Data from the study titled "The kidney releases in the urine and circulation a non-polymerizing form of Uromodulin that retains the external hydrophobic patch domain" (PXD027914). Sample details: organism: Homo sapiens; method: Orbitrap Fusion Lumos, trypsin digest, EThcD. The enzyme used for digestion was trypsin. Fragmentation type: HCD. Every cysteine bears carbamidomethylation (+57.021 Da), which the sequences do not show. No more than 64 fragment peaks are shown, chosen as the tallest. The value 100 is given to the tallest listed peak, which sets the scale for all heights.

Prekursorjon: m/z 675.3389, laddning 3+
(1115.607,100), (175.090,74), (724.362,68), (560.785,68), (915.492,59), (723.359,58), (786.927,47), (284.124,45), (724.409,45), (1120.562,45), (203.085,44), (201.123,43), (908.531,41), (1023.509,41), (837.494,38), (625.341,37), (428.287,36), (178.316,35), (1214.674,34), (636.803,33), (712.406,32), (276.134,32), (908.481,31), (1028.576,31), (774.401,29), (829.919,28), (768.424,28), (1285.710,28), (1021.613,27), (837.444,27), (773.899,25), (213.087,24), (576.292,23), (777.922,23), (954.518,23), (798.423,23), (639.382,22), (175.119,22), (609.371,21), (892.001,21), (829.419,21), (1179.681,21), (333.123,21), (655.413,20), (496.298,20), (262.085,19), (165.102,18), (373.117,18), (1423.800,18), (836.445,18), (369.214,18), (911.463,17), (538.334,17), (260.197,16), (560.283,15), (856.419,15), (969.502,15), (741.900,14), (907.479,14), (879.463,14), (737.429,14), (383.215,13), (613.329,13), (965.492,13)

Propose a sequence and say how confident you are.
AMFQNM(ox)AVSLFEHELIK (prob. 99%)

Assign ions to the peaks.
* 175.090 = a2
* 203.085 = b2
* 260.197 = y2
* 333.123 = internal NM(ox)A
* 639.382 = y5
* 741.900 = y13-CH4SO 2+
* 768.424 = y6
* 773.899 = y13 2+
* 774.401 = y13 2+ isotope
* 829.419 = y14-NH3 2+
* 829.919 = y14-NH3 2+ isotope
* 879.463 = y15-CH4SO 2+
* 911.463 = y15 2+
* 915.492 = y7
* 1028.576 = y8
* 1115.607 = y9
* 1214.674 = y10
* 1285.710 = y11
Probable second peptide in the scan: KAGPALAAGCTMVIKPASQTPFSALALVELAHR [z=5] - y1 175.119, y3 383.215, y4 496.298, b6 538.334, b7 609.371, y5 625.341, y6 724.409, b9 737.429, y7 837.494, y8 908.531, y9 1021.613, y11 1179.681, y13 1423.800